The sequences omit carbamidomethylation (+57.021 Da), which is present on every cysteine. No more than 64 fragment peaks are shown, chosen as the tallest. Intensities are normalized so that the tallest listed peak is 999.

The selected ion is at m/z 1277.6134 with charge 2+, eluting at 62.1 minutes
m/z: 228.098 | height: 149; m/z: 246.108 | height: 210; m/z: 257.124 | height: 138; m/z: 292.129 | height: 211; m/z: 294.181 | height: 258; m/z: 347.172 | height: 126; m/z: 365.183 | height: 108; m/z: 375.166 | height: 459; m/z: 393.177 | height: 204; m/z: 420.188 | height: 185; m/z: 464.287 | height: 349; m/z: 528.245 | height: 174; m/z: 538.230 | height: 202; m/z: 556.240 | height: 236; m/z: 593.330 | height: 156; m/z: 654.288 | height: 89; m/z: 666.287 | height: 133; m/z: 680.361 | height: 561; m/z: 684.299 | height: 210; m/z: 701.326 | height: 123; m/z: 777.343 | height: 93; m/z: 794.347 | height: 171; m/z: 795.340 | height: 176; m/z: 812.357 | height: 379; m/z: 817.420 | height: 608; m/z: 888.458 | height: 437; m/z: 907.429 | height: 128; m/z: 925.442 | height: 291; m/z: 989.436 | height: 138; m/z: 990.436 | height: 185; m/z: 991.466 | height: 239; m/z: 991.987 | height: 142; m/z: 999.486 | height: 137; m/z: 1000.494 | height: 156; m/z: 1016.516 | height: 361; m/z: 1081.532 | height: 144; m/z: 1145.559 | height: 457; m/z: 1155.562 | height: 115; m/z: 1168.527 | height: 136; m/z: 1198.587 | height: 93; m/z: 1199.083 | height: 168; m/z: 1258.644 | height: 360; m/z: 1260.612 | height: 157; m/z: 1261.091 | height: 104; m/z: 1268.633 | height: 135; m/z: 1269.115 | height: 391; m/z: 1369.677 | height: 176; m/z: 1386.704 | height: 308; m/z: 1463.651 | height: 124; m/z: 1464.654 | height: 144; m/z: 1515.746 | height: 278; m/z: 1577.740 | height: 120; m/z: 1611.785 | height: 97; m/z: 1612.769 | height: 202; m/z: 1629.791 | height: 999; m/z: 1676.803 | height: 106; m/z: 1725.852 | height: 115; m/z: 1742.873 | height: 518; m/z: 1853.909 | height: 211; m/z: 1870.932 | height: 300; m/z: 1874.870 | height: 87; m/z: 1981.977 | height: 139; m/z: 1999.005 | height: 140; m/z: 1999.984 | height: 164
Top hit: SASFYQQINEQLEQAHSEGLFK
Conf.: almost certain
Modifications: none | Monoisotopic mass: 2553.2136 Da | Mass error: -0.5 ppm | Intensity explained: 82% | Backbone bonds with an ion: 18 of 21 | Protein match: 2-amino-3-ketobutyrate coenzyme A ligase (kbl, A0A6L9JRC1) | Precursor neutral mass: 2553.212 Da | Order not shown by the fragments: S1-A2, G19-L20, F21-K22
Peak assignments:
y(14) 1629.79
y(7) 817.42
y(6) 680.36
y(15) 1742.87
b(4)-H2O 375.17
y(10) 1145.56
y(8) 888.46
b(7) 812.36
y(9) 1016.52
y(11) 1258.64
y(4) 464.29
y(12) 1386.70
y(16) 1870.93
b(8) 925.44
y(13) 1515.75
y(2) 294.18
b(5) 556.24
y(16)-NH3 1853.91
int YQ 292.13
b(3) 246.11
b(6) 684.30
b(4) 393.18
y(14)-NH3 1612.77
b(5)-H2O 538.23
int YQQ 420.19
b(7)-H2O iso1 795.34
y(12)-NH3 1369.68
a(5) 528.25
b(7)-H2O 794.35
y(20)++ iso1 1199.08
y(17) iso1 1999.98
y(9)-NH3 iso1 1000.49
y(5) 593.33
b(3)-H2O 228.10
y(18)++ 1081.53
y(17) 1999.01
y(17)-NH3 1981.98
int QQ 257.12
y(9)-NH3 999.49
b(10) 1168.53
b(6)-H2O 666.29
b(8)-H2O 907.43
y(15)-NH3 1725.85
a(4) 365.18
y(14)-H2O 1611.79
y(20)++ 1198.59
b(16) 1874.87

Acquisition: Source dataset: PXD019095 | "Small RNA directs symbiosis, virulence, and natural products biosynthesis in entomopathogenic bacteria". In terms of species, the sample is from Photorhabdus laumondii. Digestion of the proteins employed trypsin. Spectra were acquired on Q Exactive.